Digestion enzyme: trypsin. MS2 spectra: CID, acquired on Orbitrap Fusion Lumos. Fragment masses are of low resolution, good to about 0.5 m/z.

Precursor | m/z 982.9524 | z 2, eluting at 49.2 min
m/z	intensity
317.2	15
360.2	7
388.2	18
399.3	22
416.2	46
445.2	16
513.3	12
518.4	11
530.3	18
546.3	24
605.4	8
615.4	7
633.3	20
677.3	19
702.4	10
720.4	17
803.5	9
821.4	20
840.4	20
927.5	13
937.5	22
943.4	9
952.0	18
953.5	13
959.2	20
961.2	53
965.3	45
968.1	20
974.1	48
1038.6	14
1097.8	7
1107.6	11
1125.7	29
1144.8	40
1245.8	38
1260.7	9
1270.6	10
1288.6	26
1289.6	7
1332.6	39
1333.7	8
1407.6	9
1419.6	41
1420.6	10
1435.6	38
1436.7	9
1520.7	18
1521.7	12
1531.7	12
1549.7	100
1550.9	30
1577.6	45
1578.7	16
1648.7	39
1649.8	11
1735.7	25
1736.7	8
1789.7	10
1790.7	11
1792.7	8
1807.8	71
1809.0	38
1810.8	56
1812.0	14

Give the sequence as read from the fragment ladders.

A precursor at m/z 982.9524 with charge 2+ means a neutral mass of 1963.890 Da.

The y ladder begins at 19.018 (water plus a proton) and is read from the C-terminus:
y? 416.2: +397.2 = a gap of unknown composition
y? 530.3: +114.1 = N
y? 677.3: +147.0 = F
y? 840.4: +163.1 = Y
y? 927.5: +87.1 = S
y? 1245.8: +318.3 = a gap of unknown composition
y? 1332.6: +86.8 = S
y? 1419.6: +87.0 = S
y? 1520.7: +101.1 = T
y? 1577.6: +56.9 = G
y? 1648.7: +71.1 = A
Last y ion to MH+: 316.2 = S with the terminal +229.16

b-ion series, N-terminus onward, starting at 1.007 (a proton):
b1 317.2: +316.2 = S with the terminal +229.16
b2 388.2: +71.0 = A
b3 445.2: +57.0 = G
b4 546.3: +101.1 = T
b5 633.3: +87.0 = S
b6 720.4: +87.1 = S
b7 821.4: +101.0 = T
b9 1038.6: +217.2 = perhaps C(+57.02) + G (order unknown)
b11 1288.6: +250.0 = perhaps H + L/I, or S + Y (order unknown)
b12 1435.6: +147.0 = F
b13 1549.7: +114.1 = N
Interval from the last b ion to the full peptide (MH+ less H2O): 397.2 = a gap of unknown composition

Reading, N- to C-terminus: [TMT6plex]-SAGTSST<gap 217.2>SYFN<gap 397.2> (unresolved stretches are given as masses).

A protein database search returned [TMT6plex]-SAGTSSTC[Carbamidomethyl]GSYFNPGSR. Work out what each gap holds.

Gap 217.2 -> C[Carbamidomethyl]G (217.052)
Gap 397.2 -> PGSR (397.207)
The whole peptide comes to 1963.890 Da, against 1963.890 measured.

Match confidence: almost certain, 99%
Ion assignments:
317.2  b1
360.2  a2
388.2  b2
399.3  y4-NH3
416.2  y4
445.2  b3
513.3  y5-NH3
518.4  a4
530.3  y5
546.3  b4
605.4  a5
615.4  b5-H2O
633.3  b5
677.3  y6
702.4  b6-H2O
720.4  b6
803.5  b7-H2O
821.4  b7
840.4  y7
927.5  y8
953.5  a8
974.1  precursor-H2O^2
1038.6  b9
1107.6  b10-H2O
1245.8  y11
1270.6  b11-H2O
1288.6  b11
1289.6  b11 iso1
1332.6  y12
1333.7  y12 iso1
1407.6  a12
1419.6  y13
1420.6  y13 iso1
1435.6  b12
1436.7  b12 iso1
1520.7  y14
1521.7  y14 iso1
1531.7  b13-H2O
1549.7  b13
1550.9  b13 iso1
1577.6  y15
1578.7  y15 iso1
1648.7  y16
1649.8  y16 iso1